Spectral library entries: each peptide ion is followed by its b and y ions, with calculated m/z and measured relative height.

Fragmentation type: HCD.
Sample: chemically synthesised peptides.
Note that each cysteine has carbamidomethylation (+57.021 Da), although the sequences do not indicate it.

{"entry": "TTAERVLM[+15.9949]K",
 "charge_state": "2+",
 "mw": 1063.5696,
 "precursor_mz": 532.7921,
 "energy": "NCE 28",
 "masses": [147.113,203.103,294.148,407.232,431.744,459.739,482.268,658.352,662.402,771.436,791.444,862.482,918.471,963.529],
 "heights": [0.65,0.57,0.53,0.09,0.40,0.16,0.67,0.15,0.18,0.76,0.26,1.00,0.64,0.20],
 "annotation": ["y1","b2","y2","y3","y7++","b8++","y8++","b6","y5","b7","y6","y7","b8","y8"]}

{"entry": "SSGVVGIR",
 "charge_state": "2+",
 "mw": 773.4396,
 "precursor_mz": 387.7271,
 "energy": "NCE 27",
 "masses": [175.071,175.119,222.650,232.093,272.184,288.203,300.695,331.161,344.211,345.224,430.230,444.293,487.251,543.361,600.383,687.415],
 "heights": [0.27,0.10,0.02,0.18,0.02,0.03,0.01,0.10,0.01,0.45,0.01,1.00,0.01,0.15,0.92,0.11],
 "annotation": ["b2","y1","y4++","b3","y5++","y2","y6++","b4","y7++","y3","b5","y4","b6","y5","y6","y7"]}

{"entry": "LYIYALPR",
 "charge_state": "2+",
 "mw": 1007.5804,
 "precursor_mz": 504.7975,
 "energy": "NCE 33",
 "masses": [175.119,272.172,277.155,310.182,366.724,385.256,390.239,456.293,619.356,624.339,732.440,895.504],
 "heights": [0.09,0.12,0.74,0.01,0.02,0.10,0.08,0.42,1.00,0.02,0.96,0.15],
 "annotation": ["y1","y2","b2","y5++","y6++","y3","b3","y4","y5","b5","y6","y7"]}

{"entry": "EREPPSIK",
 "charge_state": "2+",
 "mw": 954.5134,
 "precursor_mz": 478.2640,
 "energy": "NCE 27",
 "masses": [147.113,260.197,286.151,305.153,347.229,348.669,405.211,413.743,415.194,444.282,512.246,541.334,609.299,670.377,696.331,809.415],
 "heights": [0.77,0.20,0.08,0.02,0.05,0.03,0.02,0.52,0.35,0.08,0.09,0.42,0.05,0.08,0.89,1.00],
 "annotation": ["y1","y2","b2","b5++","y3","b6++","b7++","y7++","b3","y4","b4","y5","b5","y6","b6","b7"]}

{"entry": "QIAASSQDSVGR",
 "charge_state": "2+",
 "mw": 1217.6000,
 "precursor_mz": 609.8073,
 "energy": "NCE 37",
 "masses": [175.119,232.140,242.150,313.187,331.167,331.209,374.683,384.224,418.241,533.268,661.326,748.358,835.390,888.406,906.428,977.465,1090.549],
 "heights": [0.10,0.11,0.14,0.08,0.01,0.05,0.01,0.01,0.47,0.18,0.16,0.35,0.56,0.03,0.41,1.00,0.04],
 "annotation": ["y1","y2","b2","b3","y6++","y3","y7++","b4","y4","y5","y6","y7","y8","b9","y9","y10","y11"]}